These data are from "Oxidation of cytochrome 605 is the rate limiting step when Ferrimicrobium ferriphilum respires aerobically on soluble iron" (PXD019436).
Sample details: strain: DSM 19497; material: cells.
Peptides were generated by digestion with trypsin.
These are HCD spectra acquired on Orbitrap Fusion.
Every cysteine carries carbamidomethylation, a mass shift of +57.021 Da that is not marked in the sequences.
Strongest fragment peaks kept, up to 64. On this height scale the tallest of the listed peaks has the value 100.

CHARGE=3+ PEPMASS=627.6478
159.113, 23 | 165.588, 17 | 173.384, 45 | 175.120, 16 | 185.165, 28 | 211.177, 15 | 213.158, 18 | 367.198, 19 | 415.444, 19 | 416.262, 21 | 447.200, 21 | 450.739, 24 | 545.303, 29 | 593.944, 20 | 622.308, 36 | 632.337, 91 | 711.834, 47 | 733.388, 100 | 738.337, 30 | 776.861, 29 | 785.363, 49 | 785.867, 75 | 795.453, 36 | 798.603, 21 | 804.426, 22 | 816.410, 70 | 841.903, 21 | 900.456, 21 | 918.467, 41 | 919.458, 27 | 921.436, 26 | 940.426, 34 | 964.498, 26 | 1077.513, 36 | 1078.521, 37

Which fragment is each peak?
175.120: y(1) +R | 416.262: y(3) +QI | 545.303: y(4) +E | 632.337: y(5) +S | 733.388: y(6) +T | 367.198: y(6)(2+) | 804.426: y(7) +A | 918.467: y(9) +GG | 213.158: b(2) +VL | 816.410: b(7) | 1077.513: b(10) +FGG | 900.456: y(9)-H2O | 450.739: y(9)-H2O(2+) | 185.165: a(2) | 1078.521: b(10) 13C

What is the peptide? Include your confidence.
VLDHFGFFGGATSEQIR
P(correct): 0.99

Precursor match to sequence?
Against the calculated m/z of 627.6478, the error is -0.1 ppm.

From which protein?
Uncharacterized protein (FEAC_06070, A0A0D8FWZ2), residues 106 to 122.